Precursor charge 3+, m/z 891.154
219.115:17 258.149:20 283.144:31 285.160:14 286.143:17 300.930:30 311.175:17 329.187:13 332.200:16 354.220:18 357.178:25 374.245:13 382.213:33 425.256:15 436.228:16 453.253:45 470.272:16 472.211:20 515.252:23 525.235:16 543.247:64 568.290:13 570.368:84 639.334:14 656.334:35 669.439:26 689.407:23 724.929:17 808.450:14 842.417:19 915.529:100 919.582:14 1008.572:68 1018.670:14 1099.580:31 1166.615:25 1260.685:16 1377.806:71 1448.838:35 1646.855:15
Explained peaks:
| m/z | ion |
|---|---|
| 374.245 | y3 +NIK |
| 570.368 | y5 +PV |
| 669.439 | y6 +V |
| 919.582 | y8 +HI |
| 1377.806 | y12 |
| 689.407 | y12^2 |
| 1448.838 | y13 +A |
| 724.929 | y13^2 |
| 915.529 | y17^2 |
| 1008.572 | y18^2 +W |
| 543.247 | b6 |
| 656.334 | b7 +I |
| 842.417 | b8 +W |
| 525.235 | b6-H2O |
| 515.252 | a6 |
| 283.144 | int(PAN) |
| 285.160 | int(ANV) |
| 286.143 | int(DGL) |
| 311.175 | int(PVN) |
| 357.178 | int(ADGL) |
| 382.213 | int(PANV) |
| 453.253 | int(PANVA) |
Proposed sequence: ADADGLIWPANVAPFDVHIVPVNIK
Confidence in the match: 90%
Modifications: none | Chemical formula: C125H191N31O34 | Calculated monoisotopic mass: 2670.4170 Da | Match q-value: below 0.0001 | Source protein: Proline--tRNA ligase (proS, A0ABN1PZN9) | Protein positions: 459-483 | Order taken from the database: A1-L6, P9-V12, P14-V17, H18-I19, P21-V22, N23-K25

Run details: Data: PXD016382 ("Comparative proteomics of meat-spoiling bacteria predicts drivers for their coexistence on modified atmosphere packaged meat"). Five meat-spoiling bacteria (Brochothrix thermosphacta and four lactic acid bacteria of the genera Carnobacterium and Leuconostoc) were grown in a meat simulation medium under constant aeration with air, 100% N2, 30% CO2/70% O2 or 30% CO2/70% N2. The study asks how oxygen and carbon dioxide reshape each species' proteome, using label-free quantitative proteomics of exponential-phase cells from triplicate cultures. The protein sample was treated with trypsin for digestion. Instrument: Q Exactive HF-X, HCD.